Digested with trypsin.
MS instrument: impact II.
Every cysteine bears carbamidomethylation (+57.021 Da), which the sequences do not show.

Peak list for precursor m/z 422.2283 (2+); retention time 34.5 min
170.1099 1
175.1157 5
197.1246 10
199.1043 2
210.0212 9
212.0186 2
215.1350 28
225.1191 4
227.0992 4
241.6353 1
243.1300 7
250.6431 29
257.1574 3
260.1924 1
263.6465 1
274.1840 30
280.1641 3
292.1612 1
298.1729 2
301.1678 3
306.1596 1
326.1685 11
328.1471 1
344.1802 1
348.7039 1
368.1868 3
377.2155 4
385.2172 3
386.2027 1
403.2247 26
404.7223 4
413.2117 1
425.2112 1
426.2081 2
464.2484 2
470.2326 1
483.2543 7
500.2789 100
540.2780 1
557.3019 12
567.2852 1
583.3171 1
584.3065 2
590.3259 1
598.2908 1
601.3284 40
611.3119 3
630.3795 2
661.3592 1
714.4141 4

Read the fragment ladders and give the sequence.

The precursor at m/z 422.2283 with charge 2+ has a neutral mass of 842.442 Da.

y series from the C-terminal end, starting value H2O + H+ (19.018):
y1 175.1157: +156.0979 = R
y2 274.1840: +99.0683 = V
y3 403.2247: +129.0407 = E
y4 500.2789: +97.0542 = P
y5 601.3284: +101.0495 = T
y6 714.4141: +113.0857 = L/I
What is left from the last y ion to MH+: 129.04 = E

The b ladder begins at 1.007 (a proton) and is read from the N-terminus:
b2 243.1300: +242.1227 = possibly E + L/I, or K + N
b3 344.1802: +101.0502 = T

matched_peptide = ELTPEVR; calculated_mass = 842.450 Da. The steps do not tell L from I, so the letters chosen there are not shown by the ladders.

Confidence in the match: very high, 99%
Assignments: y1 175.1157; internal TP 199.1043; a2 215.1350; b2-H2O 225.1191; internal PE 227.0992; y4-H2O^2 241.6353; b2 243.1300; y4^2 250.6431; y2-NH3 257.1574; y2 274.1840; y5-H2O^2 292.1612; y5^2 301.1678; b3-H2O 326.1685; internal TPE 328.1471; b3 344.1802; y6-H2O^2 348.7039; y3-H2O 385.2172; y3-NH3 386.2027; y3 403.2247; y4-NH3 483.2543; y4 500.2789; y5-H2O 583.3171; y5-NH3 584.3065; y5 601.3284; y6 714.4141